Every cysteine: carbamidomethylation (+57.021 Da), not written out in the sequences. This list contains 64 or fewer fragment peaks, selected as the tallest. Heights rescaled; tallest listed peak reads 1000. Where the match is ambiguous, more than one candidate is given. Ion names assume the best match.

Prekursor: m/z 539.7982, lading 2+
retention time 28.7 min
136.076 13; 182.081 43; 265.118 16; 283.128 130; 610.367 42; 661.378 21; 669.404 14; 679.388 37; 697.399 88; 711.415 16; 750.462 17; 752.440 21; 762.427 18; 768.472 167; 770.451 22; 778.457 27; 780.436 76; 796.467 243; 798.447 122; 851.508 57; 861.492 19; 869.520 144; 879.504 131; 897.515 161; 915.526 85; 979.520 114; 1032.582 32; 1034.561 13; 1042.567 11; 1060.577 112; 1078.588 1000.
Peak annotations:
* 136.076 = immonium Y
* 182.081 = y_1+
* 265.118 = y_2-H2O+
* 283.128 = y_2+
* 610.367 = b_5+
* 669.404 = a_6+
* 679.388 = b_6-H2O+
* 697.399 = b_6+
* 768.472 = a_7+
* 778.457 = b_7-H2O+
* 796.467 = b_7+
* 869.520 = a_8+
* 879.504 = b_8-H2O+
* 897.515 = b_8+
* 979.520 = y_8+
* 1078.588 = precursor+
Peptide: VPREKSVTY, probability 85%; alternatively RPVIGSSVTY, probability 15%
The fragments do not clearly separate these candidates.
Molecular formula: C48H79N13O15 | Monoisotopic mass: 1077.5819 Da | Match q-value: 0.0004 | Protein match: Nuclear pore complex protein Nup98-Nup96 (NUP98, P52948) | Precursor neutral mass: 1077.582 Da | Order taken from the database: P2-K5

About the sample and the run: Sample details: organism: Homo sapiens infected with Mycobacterium bovis BCG; strain: THP-1; material: macrophage-like cells (PMA-differentiated); treatment: infection with BCG-GFP; extract: HLA class I-bound peptides (W6/32 immunoprecipitation); fraction: pooled odd HPLC fractions. The peptides under study were measured in the absence of a protease digestion step. The instrument was Orbitrap Fusion Lumos.